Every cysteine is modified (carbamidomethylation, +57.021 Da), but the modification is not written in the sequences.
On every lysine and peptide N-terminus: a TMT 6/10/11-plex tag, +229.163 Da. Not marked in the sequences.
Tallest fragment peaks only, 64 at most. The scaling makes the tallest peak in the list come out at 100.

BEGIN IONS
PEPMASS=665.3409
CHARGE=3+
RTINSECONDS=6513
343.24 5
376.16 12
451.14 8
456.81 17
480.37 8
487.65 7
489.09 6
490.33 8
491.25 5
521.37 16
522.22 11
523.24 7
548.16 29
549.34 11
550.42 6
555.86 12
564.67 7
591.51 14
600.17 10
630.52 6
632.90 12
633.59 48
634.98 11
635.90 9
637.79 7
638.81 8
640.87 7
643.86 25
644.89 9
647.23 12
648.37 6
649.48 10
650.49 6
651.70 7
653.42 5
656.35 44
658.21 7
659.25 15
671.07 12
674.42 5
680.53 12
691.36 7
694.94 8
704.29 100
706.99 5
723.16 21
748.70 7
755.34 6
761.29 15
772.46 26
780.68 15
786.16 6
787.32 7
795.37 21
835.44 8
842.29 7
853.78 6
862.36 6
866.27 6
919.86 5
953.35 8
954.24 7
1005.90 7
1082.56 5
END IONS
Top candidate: IHLM(ox)GDESACIAYIR
Est. probability: 99%
Molecular formula: C83[13C]4H141N22[15N]O26S2; Intensity explained: 23%; Backbone bonds with an ion: 8 of 14; Measured neutral mass: 1993.001 Da; Peptide ends: one end was not made by the enzyme; Residues the ladder does not order: L3-D6, I11-A12, Y13-R15
Peak identities:
* 343.24 = b1
* 451.14 = y3
* 456.81 = b6 2+
* 480.37 = b2
* 521.37 = b7 2+
* 555.86 = b8-H2O 2+
* 591.51 = b9-H2O 2+
* 600.17 = b9 2+
* 659.25 = p-H2O 3+
* 680.53 = b10 2+
* 772.46 = b12 2+
* 795.37 = y6
* 866.27 = y7
* 953.35 = y8
* 1082.56 = y9

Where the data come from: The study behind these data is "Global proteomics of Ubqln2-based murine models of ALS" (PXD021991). The study covers Homo sapiens and Mus musculus. Urea lysis, reduction/alkylation, methanol-chloroform precipitation, LysC/trypsin digestion, TMT10-plex labelling, basic-pH reversed-phase fractionation (12 fractions), nanoLC C18 with SPS-MS3 on an Orbitrap Fusion. The sample: material: hippocampus; tmt channels: Ubqln2 knockout and wild type littermates mixed; method: TMT10-plex SPS-MS3, Orbitrap Fusion; fraction: 11. The protein sample was treated with trypsin for digestion. Fragmentation was done with CID. The fragment scans are low resolution (about ±0.5 m/z).